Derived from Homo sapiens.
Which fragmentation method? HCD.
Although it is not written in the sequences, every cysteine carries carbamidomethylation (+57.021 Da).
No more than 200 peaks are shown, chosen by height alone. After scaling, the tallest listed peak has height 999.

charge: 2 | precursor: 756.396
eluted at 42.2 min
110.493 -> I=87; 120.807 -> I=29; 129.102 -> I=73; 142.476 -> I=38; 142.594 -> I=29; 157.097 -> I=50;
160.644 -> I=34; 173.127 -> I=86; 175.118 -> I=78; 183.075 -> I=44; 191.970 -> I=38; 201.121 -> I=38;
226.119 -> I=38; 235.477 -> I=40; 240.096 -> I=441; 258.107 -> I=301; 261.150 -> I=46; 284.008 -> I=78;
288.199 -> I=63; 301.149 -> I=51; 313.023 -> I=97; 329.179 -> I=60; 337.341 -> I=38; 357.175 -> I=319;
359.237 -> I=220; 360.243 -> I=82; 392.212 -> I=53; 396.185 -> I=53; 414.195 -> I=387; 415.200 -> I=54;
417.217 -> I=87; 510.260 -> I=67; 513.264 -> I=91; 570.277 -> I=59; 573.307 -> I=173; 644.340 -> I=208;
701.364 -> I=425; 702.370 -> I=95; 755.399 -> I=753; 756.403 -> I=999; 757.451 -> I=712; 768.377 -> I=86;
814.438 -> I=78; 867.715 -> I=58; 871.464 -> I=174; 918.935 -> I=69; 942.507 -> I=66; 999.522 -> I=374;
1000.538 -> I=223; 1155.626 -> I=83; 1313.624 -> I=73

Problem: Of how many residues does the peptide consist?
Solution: Residue count: 17.

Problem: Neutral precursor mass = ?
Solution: 1510.777 Da [(m/z − 1.00728) × 2].

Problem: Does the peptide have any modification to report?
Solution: Yes, namely acetylation on the N-terminus.

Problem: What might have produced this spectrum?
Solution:
- (+42.01)-ASGVGVGAGLGAGVNQR [99%]

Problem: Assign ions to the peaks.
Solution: 175.12 (y1), 417.22 (y3), 573.31 (y5), 644.34 (y6), 701.36 (y7), 814.44 (y8), 871.46 (y9), 942.51 (y10), 999.52 (y11), 1155.63 (y13), 258.11 (b3), 357.18 (b4), 414.20 (b5), 513.26 (b6), 570.28 (b7), 183.08 (b2-H2O), 240.10 (b3-H2O), 396.19 (b5-H2O), 329.18 (a4), 129.10 (int. GV-CO), 157.10 (int. GV), 301.15 (int. SGVG), 415.20 (b5 isotope), 702.37 (y7 isotope)

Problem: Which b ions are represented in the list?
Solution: b3, b4, b5, b6 and b7.

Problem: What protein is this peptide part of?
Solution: Transcription factor SOX-2 (SOX2, P48431), residues 140 to 156.

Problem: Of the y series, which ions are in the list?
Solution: y1, y3, y5, y6, y7, y8, y9, y10, y11 and y13.

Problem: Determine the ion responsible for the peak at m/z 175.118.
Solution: The m/z 175.118 peak is y1, meaning the last residue (R), charge 1+.